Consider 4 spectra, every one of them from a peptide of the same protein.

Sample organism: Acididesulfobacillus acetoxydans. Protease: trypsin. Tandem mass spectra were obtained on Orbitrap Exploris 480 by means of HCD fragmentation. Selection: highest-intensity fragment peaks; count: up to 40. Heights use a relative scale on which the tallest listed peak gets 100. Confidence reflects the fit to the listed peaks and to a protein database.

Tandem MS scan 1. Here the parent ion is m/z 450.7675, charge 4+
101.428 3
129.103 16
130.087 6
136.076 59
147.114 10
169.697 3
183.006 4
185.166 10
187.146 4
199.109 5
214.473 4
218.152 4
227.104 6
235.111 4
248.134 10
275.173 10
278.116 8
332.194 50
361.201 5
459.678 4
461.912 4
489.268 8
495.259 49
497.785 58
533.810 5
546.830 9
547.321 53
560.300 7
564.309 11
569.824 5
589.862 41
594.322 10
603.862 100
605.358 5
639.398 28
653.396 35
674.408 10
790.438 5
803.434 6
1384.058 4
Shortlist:
1. GWRLPIRDVLVYGGAK (very high, 99%)
Assignments: 129.103 y(1)-H2O, 130.087 y(1)-NH3, 136.076 immonium Y, 147.114 y(1), 218.152 y(2), 248.134 y(5)(2+), 275.173 y(3), 278.116 int(YGG), 332.194 y(4), 489.268 b(8)-NH3(2+), 495.259 y(5), 497.785 b(8)(2+), 547.321 b(9)(2+), 594.322 y(6), 603.862 b(10)(2+), 653.396 b(11)(2+)

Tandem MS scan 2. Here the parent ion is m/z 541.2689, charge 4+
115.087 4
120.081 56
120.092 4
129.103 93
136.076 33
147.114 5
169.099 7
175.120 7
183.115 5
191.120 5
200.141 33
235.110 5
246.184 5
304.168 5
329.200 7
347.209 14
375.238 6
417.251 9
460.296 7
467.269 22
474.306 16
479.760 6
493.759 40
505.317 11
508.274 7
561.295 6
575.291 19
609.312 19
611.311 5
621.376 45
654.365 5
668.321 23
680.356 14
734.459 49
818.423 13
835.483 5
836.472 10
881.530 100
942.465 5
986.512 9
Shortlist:
1. AKRFEADPAYADFATMMVK (very high, 99%)
Assignments: 120.081 immonium F, 129.103 y(1)-H2O, 136.076 immonium Y, 147.114 y(1), 183.115 b(2)-NH3, 200.141 b(2), 246.184 y(2), 493.759 b(9)(2+), 575.291 b(10)(2+), 609.312 y(5), 668.321 b(12)(2+), 680.356 y(6), 818.423 b(7), 986.512 b(9)
Likely also present: AKFLFVLSR [z=2] - 175.120 y(1), 347.209 b(3), 375.238 y(3), 460.296 b(4), 474.306 y(4), 621.376 y(5), 734.459 y(6), 881.530 y(7)

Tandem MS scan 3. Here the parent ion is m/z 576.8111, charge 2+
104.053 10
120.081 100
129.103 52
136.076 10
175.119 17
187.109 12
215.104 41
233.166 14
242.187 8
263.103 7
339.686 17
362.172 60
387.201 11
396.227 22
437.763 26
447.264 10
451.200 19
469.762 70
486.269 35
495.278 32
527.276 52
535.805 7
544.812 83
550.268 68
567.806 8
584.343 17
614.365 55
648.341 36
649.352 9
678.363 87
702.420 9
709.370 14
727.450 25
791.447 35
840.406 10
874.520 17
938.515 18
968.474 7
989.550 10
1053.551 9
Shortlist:
1. VDFLKVM(ox)ER (very high, 99%)
Assignments: 104.053 immonium M, 120.081 immonium F, 175.119 y(1), 187.109 a(2), 215.104 b(2), 242.187 int(LK), 263.103 int(DF), 339.686 y(5)(2+), 362.172 b(3), 387.201 y(3)-CH4SO, 396.227 y(6)(2+), 437.763 y(7)-CH4SO(2+), 451.200 y(3), 469.762 y(7)(2+), 486.269 y(4)-CH4SO, 495.278 y(8)-CH4SO(2+), 527.276 y(8)(2+), 544.812 prec-CH4SO(2+), 550.268 y(4), 567.806 prec-H2O(2+), 614.365 y(5)-CH4SO, 678.363 y(5), 702.420 b(6), 727.450 y(6)-CH4SO, 791.447 y(6), 874.520 y(7)-CH4SO, 938.515 y(7), 989.550 y(8)-CH4SO, 1053.551 y(8)

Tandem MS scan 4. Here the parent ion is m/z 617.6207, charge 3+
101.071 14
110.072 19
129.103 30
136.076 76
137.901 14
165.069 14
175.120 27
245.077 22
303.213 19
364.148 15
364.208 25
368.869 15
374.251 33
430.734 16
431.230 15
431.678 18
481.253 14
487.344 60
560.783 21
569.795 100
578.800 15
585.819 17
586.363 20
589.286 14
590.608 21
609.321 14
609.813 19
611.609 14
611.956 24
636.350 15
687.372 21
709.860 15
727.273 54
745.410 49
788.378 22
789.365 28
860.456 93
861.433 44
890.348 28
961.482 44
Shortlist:
1. M(ox)QHEANYTDEELAKR (very high, 99%)
Assignments: 101.071 immonium Q, 110.072 immonium H, 136.076 immonium Y, 175.120 y(1), 245.077 int(DE), 303.213 y(2), 364.148 b(6)(2+), 364.208 y(6)-H2O(2+), 374.251 y(3), 430.734 y(7)(2+), 481.253 y(8)(2+), 487.344 y(4), 611.609 prec-H2O(3+), 727.273 b(6), 745.410 y(6), 788.378 y(13)(2+), 860.456 y(7), 890.348 b(7), 961.482 y(8)

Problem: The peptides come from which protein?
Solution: Formate--tetrahydrofolate ligase (fhs, A0A8S0VVP6).

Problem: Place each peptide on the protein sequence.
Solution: VDFLKVMER (47-55), MQHEANYTDEELAKR (156-170), AKRFEADPAYADFATMMVK (499-517), GWRLPIRDVLVYGGAK (534-549).

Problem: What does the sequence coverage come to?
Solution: 59 out of 586 residues (10%).